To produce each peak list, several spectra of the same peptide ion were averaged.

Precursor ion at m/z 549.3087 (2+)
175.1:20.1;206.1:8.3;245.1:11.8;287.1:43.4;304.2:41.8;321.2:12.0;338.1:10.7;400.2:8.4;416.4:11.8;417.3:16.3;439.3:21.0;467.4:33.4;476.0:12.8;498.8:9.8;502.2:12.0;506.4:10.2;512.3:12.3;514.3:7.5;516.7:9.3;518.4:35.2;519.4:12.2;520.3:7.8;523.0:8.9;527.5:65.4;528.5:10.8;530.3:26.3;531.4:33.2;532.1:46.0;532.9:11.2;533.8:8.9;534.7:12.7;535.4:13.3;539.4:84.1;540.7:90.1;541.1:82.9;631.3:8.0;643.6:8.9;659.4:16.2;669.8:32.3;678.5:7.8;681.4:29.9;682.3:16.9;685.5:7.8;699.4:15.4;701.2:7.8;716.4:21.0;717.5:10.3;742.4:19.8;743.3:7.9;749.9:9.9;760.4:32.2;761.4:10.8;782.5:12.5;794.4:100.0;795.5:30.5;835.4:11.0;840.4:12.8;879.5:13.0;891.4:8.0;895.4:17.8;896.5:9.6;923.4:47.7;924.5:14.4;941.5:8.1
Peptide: FRLELTYR
Assignment confidence: confident
Source protein: Aminopeptidase B (Rnpep, O09175)
Location: 136-143
Taxon: Rattus norvegicus
Fragment annotation: y1 at 175.1, b2-NH3 at 287.1, b2 at 304.2, y2-NH3 at 321.2, y2 at 338.1, b3-NH3 at 400.2, b3 at 417.3, y3 at 439.3, y7++ at 476.0, prec-H2O++ at 540.7, a5 at 631.3, b5 at 659.4, y5 at 681.4, y5 iso1 at 682.3, b6-H2O at 742.4, b6-H2O iso1 at 743.3, b6 at 760.4, b6 iso1 at 761.4, y6 at 794.4, y6 iso1 at 795.5, b7 at 923.4, b7 iso1 at 924.5

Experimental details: Taxon: Rattus norvegicus. The peptide ions were fragmented by CID. Fragments were measured at unit resolution, so match them within 0.5 m/z.